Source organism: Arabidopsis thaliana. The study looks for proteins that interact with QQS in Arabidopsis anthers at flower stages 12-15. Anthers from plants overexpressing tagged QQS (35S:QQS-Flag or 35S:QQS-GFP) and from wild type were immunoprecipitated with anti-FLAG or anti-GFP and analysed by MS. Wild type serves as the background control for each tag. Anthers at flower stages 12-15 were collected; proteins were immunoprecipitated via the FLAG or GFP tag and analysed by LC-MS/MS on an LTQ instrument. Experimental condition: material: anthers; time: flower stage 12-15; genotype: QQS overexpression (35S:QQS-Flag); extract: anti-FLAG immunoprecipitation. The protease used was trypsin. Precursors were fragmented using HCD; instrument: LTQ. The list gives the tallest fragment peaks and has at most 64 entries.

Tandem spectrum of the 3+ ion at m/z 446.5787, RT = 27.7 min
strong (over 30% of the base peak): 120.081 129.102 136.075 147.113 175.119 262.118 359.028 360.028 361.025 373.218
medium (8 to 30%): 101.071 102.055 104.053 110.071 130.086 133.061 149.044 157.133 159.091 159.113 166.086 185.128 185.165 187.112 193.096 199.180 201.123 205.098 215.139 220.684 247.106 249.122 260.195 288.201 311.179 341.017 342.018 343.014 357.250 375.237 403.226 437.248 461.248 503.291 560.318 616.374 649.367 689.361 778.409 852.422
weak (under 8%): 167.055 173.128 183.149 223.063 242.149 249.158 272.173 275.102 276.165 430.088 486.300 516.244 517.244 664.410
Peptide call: KGQFVEYIPTR
ID confidence: 0.99
Mods: none | Chemical formula: C62H96N16O17 | Explained intensity: 36% | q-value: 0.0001 | Protein's organism: Arabidopsis thaliana
Annotation:
m/z 175.119: y1
m/z 276.165: y2
m/z 373.218: y3
m/z 187.112: y3^2
m/z 486.300: y4
m/z 649.367: y5
m/z 778.409: y6
m/z 461.248: b4
m/z 560.318: b5
m/z 689.361: b6
m/z 852.422: b7
m/z 101.071: immonium Q
m/z 102.055: immonium E
m/z 120.081: immonium F
m/z 136.075: immonium Y